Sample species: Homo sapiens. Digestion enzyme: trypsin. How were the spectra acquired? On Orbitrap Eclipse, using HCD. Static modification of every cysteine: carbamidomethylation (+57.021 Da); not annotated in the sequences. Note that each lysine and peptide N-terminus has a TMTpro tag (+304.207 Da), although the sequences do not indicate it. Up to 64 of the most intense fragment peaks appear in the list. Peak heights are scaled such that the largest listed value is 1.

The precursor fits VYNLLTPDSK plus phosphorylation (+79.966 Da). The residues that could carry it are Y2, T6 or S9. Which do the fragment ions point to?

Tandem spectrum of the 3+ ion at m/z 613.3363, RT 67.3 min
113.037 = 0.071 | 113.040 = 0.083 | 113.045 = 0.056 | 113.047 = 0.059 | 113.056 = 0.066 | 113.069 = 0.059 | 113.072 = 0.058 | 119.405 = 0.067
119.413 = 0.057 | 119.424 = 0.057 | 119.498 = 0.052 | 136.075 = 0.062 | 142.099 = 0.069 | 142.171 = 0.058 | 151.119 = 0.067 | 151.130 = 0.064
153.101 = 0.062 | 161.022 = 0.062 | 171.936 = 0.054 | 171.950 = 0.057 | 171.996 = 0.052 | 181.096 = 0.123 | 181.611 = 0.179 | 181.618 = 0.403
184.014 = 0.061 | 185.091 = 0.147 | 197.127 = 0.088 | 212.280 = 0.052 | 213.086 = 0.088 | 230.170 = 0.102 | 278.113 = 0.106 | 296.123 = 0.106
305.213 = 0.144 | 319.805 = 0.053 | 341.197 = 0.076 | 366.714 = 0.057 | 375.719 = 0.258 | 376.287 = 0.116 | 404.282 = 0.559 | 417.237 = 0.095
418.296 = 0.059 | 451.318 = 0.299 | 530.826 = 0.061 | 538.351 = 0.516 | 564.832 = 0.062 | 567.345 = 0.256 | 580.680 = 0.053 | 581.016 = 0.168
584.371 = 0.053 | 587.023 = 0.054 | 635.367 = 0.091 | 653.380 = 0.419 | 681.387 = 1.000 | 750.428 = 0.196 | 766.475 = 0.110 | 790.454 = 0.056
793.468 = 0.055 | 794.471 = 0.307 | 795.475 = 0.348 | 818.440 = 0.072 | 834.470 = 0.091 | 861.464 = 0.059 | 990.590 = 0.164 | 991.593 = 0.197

For y4++ at 375.719, y2 at 538.351 and y3 at 653.380, T6 gives a match and placement on S9 gives none. The fragment evidence, b2 at 567.345, b3 at 681.387 and b4 at 794.471, agrees with T6 but not with Y2. The site turns out to be T6: VYNLLT(ph)PDSK.

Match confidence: 99%
Marked peaks: b3 681.387; b1 404.282; y2 538.351; y3 653.380; b4 794.471; y1 451.318; y4++ 375.719; b2 567.345; b6-H3PO4 isotope 991.593; y4 750.428; b6-H3PO4 990.590; internal PD-CO 185.091; cleaved tag 305.213; a1 376.287; a4 766.475; internal YN 278.113; y5-H3PO4++ 417.237; y3-H2O 635.367; internal PD 213.086; Imm-Y 136.075; y4-H2O++ 366.714; prec-H3PO4+++ 580.680